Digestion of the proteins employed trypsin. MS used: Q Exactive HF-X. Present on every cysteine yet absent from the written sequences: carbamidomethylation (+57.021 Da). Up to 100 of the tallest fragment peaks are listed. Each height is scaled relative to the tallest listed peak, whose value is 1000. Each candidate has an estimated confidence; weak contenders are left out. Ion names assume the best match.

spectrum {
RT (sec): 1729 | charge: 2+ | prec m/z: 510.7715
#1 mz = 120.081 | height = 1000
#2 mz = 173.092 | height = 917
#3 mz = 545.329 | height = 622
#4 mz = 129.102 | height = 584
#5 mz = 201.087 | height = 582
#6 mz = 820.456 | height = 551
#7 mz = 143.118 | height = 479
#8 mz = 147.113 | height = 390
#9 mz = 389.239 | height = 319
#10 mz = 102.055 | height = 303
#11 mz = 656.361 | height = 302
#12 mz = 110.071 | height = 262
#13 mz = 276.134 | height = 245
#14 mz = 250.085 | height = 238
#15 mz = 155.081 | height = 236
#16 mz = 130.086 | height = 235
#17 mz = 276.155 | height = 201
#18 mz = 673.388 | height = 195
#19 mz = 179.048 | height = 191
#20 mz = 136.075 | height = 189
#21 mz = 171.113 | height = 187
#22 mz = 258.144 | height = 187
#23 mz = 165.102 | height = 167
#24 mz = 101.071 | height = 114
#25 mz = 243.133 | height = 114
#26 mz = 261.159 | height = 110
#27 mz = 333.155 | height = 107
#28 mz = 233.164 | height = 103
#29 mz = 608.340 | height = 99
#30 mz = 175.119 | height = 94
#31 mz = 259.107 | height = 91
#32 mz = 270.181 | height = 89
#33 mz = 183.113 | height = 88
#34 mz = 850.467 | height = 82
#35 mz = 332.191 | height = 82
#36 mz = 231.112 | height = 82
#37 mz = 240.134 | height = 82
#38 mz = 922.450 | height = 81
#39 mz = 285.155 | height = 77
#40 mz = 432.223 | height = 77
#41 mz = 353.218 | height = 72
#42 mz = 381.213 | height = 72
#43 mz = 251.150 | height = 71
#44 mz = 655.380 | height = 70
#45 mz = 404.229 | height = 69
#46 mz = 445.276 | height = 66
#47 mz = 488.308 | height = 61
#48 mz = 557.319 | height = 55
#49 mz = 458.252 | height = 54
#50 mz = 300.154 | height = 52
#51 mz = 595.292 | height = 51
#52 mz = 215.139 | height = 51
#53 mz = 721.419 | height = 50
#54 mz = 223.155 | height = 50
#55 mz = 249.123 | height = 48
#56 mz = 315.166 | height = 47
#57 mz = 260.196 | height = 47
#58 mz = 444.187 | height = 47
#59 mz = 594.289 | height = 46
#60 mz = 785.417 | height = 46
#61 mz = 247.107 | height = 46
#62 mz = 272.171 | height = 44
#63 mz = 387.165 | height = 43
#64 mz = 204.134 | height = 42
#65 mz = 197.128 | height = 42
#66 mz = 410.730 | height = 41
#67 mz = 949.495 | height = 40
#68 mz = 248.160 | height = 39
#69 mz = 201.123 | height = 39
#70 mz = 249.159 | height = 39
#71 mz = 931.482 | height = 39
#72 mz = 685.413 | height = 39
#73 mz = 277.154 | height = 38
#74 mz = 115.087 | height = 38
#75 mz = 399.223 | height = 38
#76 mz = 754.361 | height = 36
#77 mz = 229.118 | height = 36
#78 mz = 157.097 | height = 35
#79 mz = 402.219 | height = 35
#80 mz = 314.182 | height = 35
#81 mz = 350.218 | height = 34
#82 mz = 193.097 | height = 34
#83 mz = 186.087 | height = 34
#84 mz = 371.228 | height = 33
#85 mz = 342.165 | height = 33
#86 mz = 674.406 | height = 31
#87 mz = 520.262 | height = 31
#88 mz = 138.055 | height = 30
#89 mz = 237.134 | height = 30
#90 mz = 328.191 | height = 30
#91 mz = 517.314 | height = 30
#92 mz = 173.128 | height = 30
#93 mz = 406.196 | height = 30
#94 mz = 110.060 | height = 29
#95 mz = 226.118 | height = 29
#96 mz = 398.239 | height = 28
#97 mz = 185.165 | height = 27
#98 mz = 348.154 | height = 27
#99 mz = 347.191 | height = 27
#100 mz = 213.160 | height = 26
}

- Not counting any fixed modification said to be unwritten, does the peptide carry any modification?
  No, nothing to report.

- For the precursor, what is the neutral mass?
  A neutral mass of 1019.528 Da follows from (m/z − 1.00728) × 2.

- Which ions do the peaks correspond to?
  120.081 [imm F], 173.092 [a(2)], 545.329 [y(5)], 129.102 [y(1)-H2O], 201.087 [b(2)], 820.456 [y(7)], 147.113 [y(1)], 389.239 [y(3)], 102.055 [imm E], 656.361 [y(6)-NH3], 276.134 [internal-FQ], 130.086 [y(1)-NH3], 276.155 [y(2)], 673.388 [y(6)], 258.144 [y(2)-H2O], 101.071 [imm Q], 243.133 [internal-LE], 333.155 [internal-FQG], 270.181 [internal-GVL], 285.155 [internal-QGV], 432.223 [internal-FQGV], 655.380 [y(6)-H2O], 488.308 [y(4)], 215.139 [internal-LE-CO], 410.730 [y(7)²⁺], 949.495 [y(8)], 931.482 [y(8)-H2O], 399.223 [internal-GVLE], 157.097 [internal-GV], 402.219 [y(7)-NH3²⁺], 186.087 [internal-QG], 371.228 [y(3)-H2O], 328.191 [y(6)-H2O²⁺], 398.239 [internal-QGVL], 185.165 [internal-VL-CO], 348.154 [b(3)], 213.160 [internal-VL]

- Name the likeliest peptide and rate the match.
  AEFQGVLEK
How sure: 99%
Other contenders: -

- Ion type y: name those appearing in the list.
  y1, y2, y3, y4, y5, y6, y7 and y8.

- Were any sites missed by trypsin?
  There are none.

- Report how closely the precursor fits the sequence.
  Calculated m/z: 510.7717; error: -0.3 ppm.

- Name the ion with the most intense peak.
  m/z 120.081, ion imm F, the immonium ion of phenylalanine.